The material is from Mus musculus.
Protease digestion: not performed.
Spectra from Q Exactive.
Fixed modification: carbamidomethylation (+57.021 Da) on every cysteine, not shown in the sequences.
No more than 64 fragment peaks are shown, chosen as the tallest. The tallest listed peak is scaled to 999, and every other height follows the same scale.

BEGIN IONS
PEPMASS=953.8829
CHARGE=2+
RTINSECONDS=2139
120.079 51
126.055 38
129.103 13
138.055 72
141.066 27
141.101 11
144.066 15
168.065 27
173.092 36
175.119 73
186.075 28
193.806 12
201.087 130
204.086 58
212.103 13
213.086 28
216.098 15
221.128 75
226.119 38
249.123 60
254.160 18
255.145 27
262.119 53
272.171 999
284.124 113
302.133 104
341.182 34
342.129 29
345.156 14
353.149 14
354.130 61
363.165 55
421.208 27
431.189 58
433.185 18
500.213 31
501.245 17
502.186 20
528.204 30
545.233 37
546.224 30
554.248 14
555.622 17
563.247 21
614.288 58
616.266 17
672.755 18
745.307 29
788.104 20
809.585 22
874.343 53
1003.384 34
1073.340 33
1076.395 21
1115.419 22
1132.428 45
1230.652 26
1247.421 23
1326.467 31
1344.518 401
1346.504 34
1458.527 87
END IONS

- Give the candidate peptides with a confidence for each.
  {"AETFNPDEEEEDNDPR": "high, 99%"}

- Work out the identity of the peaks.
  120.079 (Imm-F), 173.092 (a2), 175.119 (y1), 201.087 (b2), 212.103 (NP internal), 213.086 (PD internal), 221.128 (TF-CO internal), 249.123 (TF internal), 254.160 (y2-H2O), 255.145 (y2-NH3), 262.119 (FN internal), 272.171 (y2), 284.124 (b3-H2O), 302.133 (b3), 342.129 (PDE internal), 345.156 (TFN-H2O internal), 363.165 (TFN internal), 431.189 (b4-H2O), 501.245 (y4), 545.233 (b5-H2O), 546.224 (b5-NH3), 563.247 (b5), 616.266 (y5), 672.755 (y11^2), 745.307 (y6), 874.343 (y7), 1003.384 (y8), 1115.419 (y9-NH3), 1132.428 (y9), 1344.518 (y11)